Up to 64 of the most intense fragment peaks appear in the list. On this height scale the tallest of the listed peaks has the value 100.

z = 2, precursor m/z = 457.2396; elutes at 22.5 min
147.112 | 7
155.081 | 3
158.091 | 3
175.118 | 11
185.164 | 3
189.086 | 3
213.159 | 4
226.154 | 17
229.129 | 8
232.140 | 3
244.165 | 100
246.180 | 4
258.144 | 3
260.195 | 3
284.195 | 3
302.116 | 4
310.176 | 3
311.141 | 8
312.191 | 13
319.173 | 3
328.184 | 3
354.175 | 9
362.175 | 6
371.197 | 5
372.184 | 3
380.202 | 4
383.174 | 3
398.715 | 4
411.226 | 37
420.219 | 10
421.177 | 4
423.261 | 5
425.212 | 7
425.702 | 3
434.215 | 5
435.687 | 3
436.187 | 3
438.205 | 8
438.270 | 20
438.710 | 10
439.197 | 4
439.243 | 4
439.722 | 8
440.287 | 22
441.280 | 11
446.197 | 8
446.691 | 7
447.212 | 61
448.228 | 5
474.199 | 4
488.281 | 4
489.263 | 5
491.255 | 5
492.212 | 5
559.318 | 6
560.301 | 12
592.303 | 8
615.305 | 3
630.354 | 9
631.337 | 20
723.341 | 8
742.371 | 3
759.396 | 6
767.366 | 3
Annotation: 147.112 [y1], 489.263 [y4], 560.301 [y5], 631.337 [y6], 759.396 [y7], 380.202 [y7++], 155.081 [b2], 354.175 [b4], 425.212 [b5], 767.366 [b8], 258.144 [y2-H2O], 742.371 [y7-NH3], 420.219 [y8-NH3++], 448.228 [precursor-H2O++]
Candidates, best first:
#1 GPQAANVQ[+0.9840]K (prob. 60%)
#2 GPQAAN[+0.9840]VQK (prob. 40%)
Observed mass: 912.465 Da

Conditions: The protein sample was treated with trypsin for digestion. The measurements used LTQ Orbitrap Velos as the mass spectrometer and CID for fragmentation.